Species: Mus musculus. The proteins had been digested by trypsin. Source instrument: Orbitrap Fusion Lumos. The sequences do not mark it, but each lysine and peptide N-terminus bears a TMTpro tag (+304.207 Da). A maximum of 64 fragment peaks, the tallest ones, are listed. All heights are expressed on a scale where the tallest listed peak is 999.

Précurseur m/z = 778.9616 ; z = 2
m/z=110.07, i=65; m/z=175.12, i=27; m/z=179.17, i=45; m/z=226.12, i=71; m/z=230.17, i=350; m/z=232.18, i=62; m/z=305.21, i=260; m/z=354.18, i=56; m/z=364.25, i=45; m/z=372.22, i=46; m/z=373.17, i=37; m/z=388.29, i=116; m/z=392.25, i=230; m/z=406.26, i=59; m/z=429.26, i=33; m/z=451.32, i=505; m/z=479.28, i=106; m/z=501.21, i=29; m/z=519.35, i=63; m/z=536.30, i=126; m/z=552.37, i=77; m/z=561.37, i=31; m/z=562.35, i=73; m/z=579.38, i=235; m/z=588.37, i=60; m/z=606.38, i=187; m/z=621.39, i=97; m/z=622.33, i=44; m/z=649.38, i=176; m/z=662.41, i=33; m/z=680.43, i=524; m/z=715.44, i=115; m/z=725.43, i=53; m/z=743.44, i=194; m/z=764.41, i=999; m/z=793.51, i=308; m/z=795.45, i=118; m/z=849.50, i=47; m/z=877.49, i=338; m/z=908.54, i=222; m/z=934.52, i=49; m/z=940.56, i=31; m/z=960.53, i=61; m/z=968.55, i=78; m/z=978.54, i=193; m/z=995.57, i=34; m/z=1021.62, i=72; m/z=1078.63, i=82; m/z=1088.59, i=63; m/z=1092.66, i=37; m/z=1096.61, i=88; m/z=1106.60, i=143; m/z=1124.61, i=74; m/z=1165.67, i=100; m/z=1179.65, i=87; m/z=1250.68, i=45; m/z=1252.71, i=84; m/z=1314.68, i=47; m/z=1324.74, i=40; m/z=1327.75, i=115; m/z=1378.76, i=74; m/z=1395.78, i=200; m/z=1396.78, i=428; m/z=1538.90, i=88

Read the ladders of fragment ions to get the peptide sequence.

For the precursor at m/z 778.9616 in charge state 2+, the neutral mass is 1555.909 Da.

y series | from C-terminus | start H2O + H+ (19.018):
y1 451.32: +432.30 = K(+304.21)
y2 579.38: +128.06 = Q
y3 680.43: +101.05 = T
y4 793.51: +113.08 = L/I
y5 908.54: +115.03 = D
y6 1021.62: +113.08 = L/I
y7 1078.63: +57.01 = G
y8 1165.67: +87.04 = S
Gap from the last y ion to MH+: 391.25 = S with the terminal +304.21

The b series goes from the N-terminus, and its starting value is a proton (1.007):
b1 392.25: +391.24 = S with the terminal +304.21
b2 479.28: +87.03 = S
b3 536.30: +57.02 = G
b4 649.38: +113.08 = L/I
b5 764.41: +115.03 = D
b6 877.49: +113.08 = L/I
b7 978.54: +101.05 = T
b8 1106.60: +128.06 = Q
Delta mass, final b ion to full peptide (MH+ minus water): 432.31 = K(+304.21)

The matching peptide is SSGLDITQK; 1555.907 Da is its calculated mass. Telling L from I takes more than these masses.

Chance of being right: 99%
Matched peaks:
  305.21 tag ion
  364.25 a1
  373.17 int SGLD
  392.25 b1
  451.32 y1
  479.28 b2
  536.30 b3
  561.37 y2-H2O
  562.35 y2-NH3
  579.38 y2
  621.39 a4
  649.38 b4
  662.41 y3-H2O
  680.43 y3
  764.41 b5
  793.51 y4
  849.50 a6
  877.49 b6
  908.54 y5
  960.53 b7-H2O
  978.54 b7
  1021.62 y6
  1078.63 y7
  1088.59 b8-H2O
  1106.60 b8
  1165.67 y8